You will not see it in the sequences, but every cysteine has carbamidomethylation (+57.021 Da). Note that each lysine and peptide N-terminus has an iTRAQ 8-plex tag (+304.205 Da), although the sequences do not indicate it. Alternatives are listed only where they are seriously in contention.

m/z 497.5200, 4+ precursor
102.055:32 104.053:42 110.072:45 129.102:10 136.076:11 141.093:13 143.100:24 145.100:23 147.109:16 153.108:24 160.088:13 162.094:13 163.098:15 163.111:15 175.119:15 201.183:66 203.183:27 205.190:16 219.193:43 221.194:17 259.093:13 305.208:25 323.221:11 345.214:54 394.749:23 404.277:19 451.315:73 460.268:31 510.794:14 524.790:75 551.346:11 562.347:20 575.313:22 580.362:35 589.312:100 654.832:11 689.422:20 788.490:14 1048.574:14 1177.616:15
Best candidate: RLDVMEEMVEK (good)
PTMs: only the fixed ones | Elemental formula: C71[13C]14H147N21[15N]2O26S2 | Monoisotopic mass: 1986.0739 Da | Error: -11.6 ppm | Share of listed intensity explained: 53% | Bond coverage: 8 of 10 | Precursor neutral mass: 1986.051 Da
What each peak is:
102.055 → Imm-E
104.053 → Imm-M
259.093 → internal-EE
345.214 → b3²⁺
394.749 → b4²⁺
451.315 → y1
460.268 → b5²⁺
524.790 → b6²⁺
562.347 → y2-H2O
580.362 → y2
589.312 → b7²⁺
654.832 → b8²⁺
689.422 → b3
788.490 → b4
1048.574 → b6
1177.616 → b7

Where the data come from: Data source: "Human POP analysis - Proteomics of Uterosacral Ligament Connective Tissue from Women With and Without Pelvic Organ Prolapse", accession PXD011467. Organism of origin: Homo sapiens. Recorded for this sample: material: uterosacral ligament connective tissue. Protein cleavage by trypsin. MS used: Q Exactive.